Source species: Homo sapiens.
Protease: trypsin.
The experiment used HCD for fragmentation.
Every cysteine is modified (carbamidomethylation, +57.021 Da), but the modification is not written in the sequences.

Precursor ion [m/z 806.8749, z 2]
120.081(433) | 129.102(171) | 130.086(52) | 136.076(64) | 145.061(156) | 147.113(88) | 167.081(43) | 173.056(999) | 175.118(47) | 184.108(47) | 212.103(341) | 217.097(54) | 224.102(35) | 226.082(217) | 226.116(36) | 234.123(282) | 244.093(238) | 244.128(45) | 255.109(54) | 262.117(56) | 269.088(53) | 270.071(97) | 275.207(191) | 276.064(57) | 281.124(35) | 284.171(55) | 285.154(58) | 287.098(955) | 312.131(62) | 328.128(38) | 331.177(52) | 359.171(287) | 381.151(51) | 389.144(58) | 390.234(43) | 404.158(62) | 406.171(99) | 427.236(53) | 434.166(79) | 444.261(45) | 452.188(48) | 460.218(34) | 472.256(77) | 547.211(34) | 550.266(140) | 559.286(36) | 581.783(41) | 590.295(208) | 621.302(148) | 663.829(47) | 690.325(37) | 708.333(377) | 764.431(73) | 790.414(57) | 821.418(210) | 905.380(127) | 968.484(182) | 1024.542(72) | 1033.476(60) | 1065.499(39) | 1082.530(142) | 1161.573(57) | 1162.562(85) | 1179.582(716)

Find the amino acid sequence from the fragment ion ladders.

The 2+ precursor at m/z 806.8749 corresponds to a neutral mass of 1611.735 Da.

Series: y; read from: C-terminus; start: water plus a proton (19.018):
y1 147.113: +128.095 = K
y2 275.207: +128.094 = K
y3 390.234: +115.027 = D
y4 550.266: +160.032 = C(+57.02)
y5 621.302: +71.036 = A
y6 708.333: +87.031 = S
y7 821.418: +113.085 = L/I
y8 968.484: +147.066 = F
y9 1082.530: +114.046 = N
y10 1179.582: +97.052 = P
Whole peptide (MH+) minus the last y ion: 433.16 = residues not identified by this step

Here is the b series, read from the N-terminus and starting from a proton (1.007):
b? 173.056: +172.049 = perhaps D + G (order unknown)
b? 287.098: +114.042 = N
b? 434.166: +147.068 = F

Combined: {172.049}NFPNFLSACDKK. These steps give only the mass of each gap. Any L could be I.

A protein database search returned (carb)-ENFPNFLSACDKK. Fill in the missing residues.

172.049 = (carb)-E (calculated 172.048)
Calculated mass 1611.735 Da; observed 1611.735 Da.

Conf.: 99%
Peak labels: b_1 at 173.056, b_2 at 287.098, y_10 at 1179.582, immonium F at 120.081, y_6 at 708.333, PN internal at 212.103, NFP internal at 359.171, NF-CO internal at 234.123, y_7 at 821.418, y_10^2 at 590.295, y_2 at 275.207, y_8 at 968.484, y_1-H2O at 129.102, a_1 at 145.061, y_5 at 621.302, y_9 at 1082.530, y_4 at 550.266, a_3 at 406.171, b_2-NH3 at 270.071, y_1 at 147.113, y_10-NH3 at 1162.562, b_3 at 434.166, PNFL internal at 472.256, CDK internal at 404.158, y_10-H2O at 1161.573, CD internal at 276.064, NF internal at 262.117, b_2-H2O at 269.088, y_1-NH3 at 130.086, y_11^2 at 663.829, PN-CO internal at 184.108, DK internal at 244.128, y_3 at 390.234, y_10-NH3^2 at 581.783, y_9-NH3 at 1065.499, y_6-H2O at 690.325, PNFLS internal at 559.286